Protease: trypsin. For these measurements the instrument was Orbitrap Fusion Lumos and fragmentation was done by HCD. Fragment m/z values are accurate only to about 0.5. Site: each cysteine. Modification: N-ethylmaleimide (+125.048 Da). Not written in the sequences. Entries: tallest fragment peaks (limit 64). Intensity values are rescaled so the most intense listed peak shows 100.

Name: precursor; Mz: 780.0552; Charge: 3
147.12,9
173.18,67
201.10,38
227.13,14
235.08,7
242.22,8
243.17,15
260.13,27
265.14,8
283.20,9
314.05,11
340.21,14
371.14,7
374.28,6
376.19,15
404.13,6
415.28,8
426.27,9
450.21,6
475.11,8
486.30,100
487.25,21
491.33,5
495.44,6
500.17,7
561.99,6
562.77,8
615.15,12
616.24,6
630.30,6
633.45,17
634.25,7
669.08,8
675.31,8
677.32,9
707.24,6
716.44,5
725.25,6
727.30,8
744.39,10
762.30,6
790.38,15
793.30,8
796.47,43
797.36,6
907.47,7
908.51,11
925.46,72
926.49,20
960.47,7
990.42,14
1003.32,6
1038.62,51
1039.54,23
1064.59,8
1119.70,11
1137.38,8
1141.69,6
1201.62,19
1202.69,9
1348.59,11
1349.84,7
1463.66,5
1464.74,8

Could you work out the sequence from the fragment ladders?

Given a precursor m/z of 780.0552 and a charge of 3+, the neutral mass equals 2337.144 Da.

y series read C-terminus first; origin at water plus a proton (19.018):
y1 147.12: +128.10 = K/Q
y2 260.13: +113.01 = L/I
y4 486.30: +226.17 = perhaps E + P, or L/I + L/I (order unknown)
y5 633.45: +147.15 = F
y6 796.47: +163.02 = Y
y7 925.46: +128.99 = E
y8 1038.62: +113.16 = L/I
y9 1201.62: +163.00 = Y
y10 1348.59: +146.97 = F
y11 1463.66: +115.07 = D
Remainder from the last y ion to MH+: 874.49 = unidentified residues

Start at 1.007 (a proton) and follow the b series from the N-terminus:
b2 201.10: +200.09 = perhaps A + E, or L/I + S, or T + V (order unknown)
b3 314.05: +112.95 = L/I
b? 500.17: +186.12 = perhaps W, or A + D, or E + G, or S + V (order unknown)
b? 615.15: +114.98 = D
b? 762.30: +147.15 = F
b? 990.42: +228.12 = unidentified residues
b? 1137.38: +146.96 = F

Given the precursor mass, the b ion at 762.30 and the y ion at 1463.66 break bonds that are 113.20 apart: L/I

Combined: {200.09}L{186.12}DFLDFYLEYF{226.17}L(K/Q). These steps give only the mass of each gap. Read L as L or I.

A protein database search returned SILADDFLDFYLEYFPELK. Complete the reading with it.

200.09 Da is SI, whose residues add up to 200.116.
186.12 Da is AD, whose residues add up to 186.064.
226.17 Da is PE, whose residues add up to 226.095.
The peptide's calculated mass is 2337.146 Da.

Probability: 0.99
Assignments: 147.12 -> y(1) | 173.18 -> a(2) | 201.10 -> b(2) | 242.22 -> y(2)-H2O | 243.17 -> y(2)-NH3 | 260.13 -> y(2) | 314.05 -> b(3) | 371.14 -> y(3)-H2O | 486.30 -> y(4) | 487.25 -> y(4) 13C | 500.17 -> b(5) | 615.15 -> b(6) | 633.45 -> y(5) | 634.25 -> y(5) 13C | 675.31 -> y(10)++ | 707.24 -> b(12)++ | 744.39 -> b(7)-H2O | 762.30 -> b(7) | 796.47 -> y(6) | 797.36 -> y(6) 13C | 907.47 -> y(7)-H2O | 908.51 -> y(7)-NH3 | 925.46 -> y(7) | 926.49 -> y(7) 13C | 990.42 -> b(9) | 1038.62 -> y(8) | 1039.54 -> y(8) 13C | 1137.38 -> b(10) | 1201.62 -> y(9) | 1202.69 -> y(9) 13C | 1348.59 -> y(10) | 1463.66 -> y(11)